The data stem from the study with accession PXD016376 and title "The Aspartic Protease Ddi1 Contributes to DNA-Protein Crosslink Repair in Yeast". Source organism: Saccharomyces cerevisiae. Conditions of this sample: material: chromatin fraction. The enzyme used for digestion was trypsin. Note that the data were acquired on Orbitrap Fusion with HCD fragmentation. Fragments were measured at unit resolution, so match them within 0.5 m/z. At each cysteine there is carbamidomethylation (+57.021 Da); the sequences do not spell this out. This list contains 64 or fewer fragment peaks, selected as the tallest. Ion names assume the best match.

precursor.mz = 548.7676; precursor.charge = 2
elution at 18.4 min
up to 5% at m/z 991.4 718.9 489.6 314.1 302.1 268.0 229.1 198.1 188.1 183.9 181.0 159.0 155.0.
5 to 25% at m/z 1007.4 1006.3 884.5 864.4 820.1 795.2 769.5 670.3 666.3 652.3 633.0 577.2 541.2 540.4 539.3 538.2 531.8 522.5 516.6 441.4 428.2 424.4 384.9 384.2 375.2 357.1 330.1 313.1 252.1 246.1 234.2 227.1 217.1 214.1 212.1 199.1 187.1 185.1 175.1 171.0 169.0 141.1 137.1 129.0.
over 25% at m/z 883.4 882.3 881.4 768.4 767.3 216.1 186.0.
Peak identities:
185.1	y1 +R(+10.01)
357.1	y3 +GD
428.2	y4 +A
541.2	y5 +L
670.3	y6 +E
767.3	y7 +P
384.2	y7++
881.4	y8 +N
441.4	y8++
216.1	b2 +TN
330.1	b3 +N
375.2	y7-H2O++
864.4	y8-NH3
198.1	b2-H2O
199.1	b2-NH3
313.1	b3-NH3
538.2	b5-H2O
302.1	a3
652.3	b6-NH3 or y6-H2O
768.4	y7 isotope
ID: TNNPELAGDR(+10.01)
Confidence in the match: 0.99
PTMs: a heavy SILAC label on R10; Elemental formula: C37[13C]6H71N11[15N]4O18; Monoisotopic mass: 1095.5184 Da; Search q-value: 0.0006; Protein match: Eukaryotic translation initiation factor 2 subunit beta (SUI3, P09064); Location: 144-153; Precursor neutral mass: 1095.521 Da